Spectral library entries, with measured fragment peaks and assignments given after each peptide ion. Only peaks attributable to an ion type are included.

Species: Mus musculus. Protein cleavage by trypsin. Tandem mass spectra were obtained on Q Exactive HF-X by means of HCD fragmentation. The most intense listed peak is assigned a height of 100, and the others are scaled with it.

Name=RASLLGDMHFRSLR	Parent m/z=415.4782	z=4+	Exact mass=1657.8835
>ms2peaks
#1 peak_mz = 120.080, ab = 10, id = F immonium
#2 peak_mz = 175.119, ab = 18, id = y1
#3 peak_mz = 201.123, ab = 20, id = int. SL
#4 peak_mz = 287.182, ab = 9, id = a3
#5 peak_mz = 297.166, ab = 5, id = b3-H2O
#6 peak_mz = 315.177, ab = 33, id = b3
#7 peak_mz = 316.175, ab = 7, id = y7(3+)
#8 peak_mz = 339.705, ab = 7, id = y5(2+)
#9 peak_mz = 399.721, ab = 10, id = y6-NH3(2+)
#10 peak_mz = 400.267, ab = 58, id = a4
#11 peak_mz = 408.235, ab = 11, id = y6(2+)
#12 peak_mz = 428.261, ab = 89, id = b4
#13 peak_mz = 465.240, ab = 7, id = y7-NH3(2+)
#14 peak_mz = 473.755, ab = 46, id = y7(2+)
#15 peak_mz = 531.265, ab = 11, id = y8(2+)
#16 peak_mz = 550.775, ab = 6, id = y9-H2O(2+)
#17 peak_mz = 551.268, ab = 16, id = y9-NH3(2+)
#18 peak_mz = 559.779, ab = 100, id = y9(2+)
#19 peak_mz = 616.321, ab = 19, id = y10(2+)
#20 peak_mz = 661.377, ab = 12, id = y5-NH3
END
Assignment confidence: almost certain, 99%

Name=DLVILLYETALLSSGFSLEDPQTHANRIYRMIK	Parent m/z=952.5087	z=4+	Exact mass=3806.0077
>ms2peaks
#1 peak_mz = 286.175, ab = 6, id = int. TAL
#2 peak_mz = 293.113, ab = 7, id = int. YE
#3 peak_mz = 326.243, ab = 7, id = int. LVI
#4 peak_mz = 328.186, ab = 60, id = b3
#5 peak_mz = 441.270, ab = 34, id = b4
#6 peak_mz = 554.355, ab = 21, id = b5
#7 peak_mz = 667.440, ab = 7, id = b6
#8 peak_mz = 691.365, ab = 13, id = y17(3+)
#9 peak_mz = 814.446, ab = 100, id = y13(2+)
#10 peak_mz = 871.958, ab = 8, id = y14(2+)
#11 peak_mz = 872.460, ab = 10, id = y14(2+)+i
#12 peak_mz = 936.478, ab = 12, id = y15(2+)
#13 peak_mz = 1036.537, ab = 19, id = y17(2+)
#14 peak_mz = 1047.543, ab = 5, id = y27(3+)
#15 peak_mz = 1110.078, ab = 11, id = y18(2+)
#16 peak_mz = 1138.586, ab = 26, id = y19(2+)
#17 peak_mz = 1182.106, ab = 29, id = y20(2+)
#18 peak_mz = 1217.112, ab = 6, id = y21-NH3(2+)
#19 peak_mz = 1225.615, ab = 69, id = y21(2+)
#20 peak_mz = 1273.649, ab = 5, id = y22-NH3(2+)
#21 peak_mz = 1282.156, ab = 41, id = y22(2+)
#22 peak_mz = 1338.701, ab = 21, id = y23(2+)
#23 peak_mz = 1374.227, ab = 11, id = y24(2+)
#24 peak_mz = 1424.744, ab = 14, id = y25(2+)
#25 peak_mz = 1489.268, ab = 9, id = y26(2+)
#26 peak_mz = 1570.791, ab = 7, id = y27(2+)
END
Assignment confidence: almost certain, 99%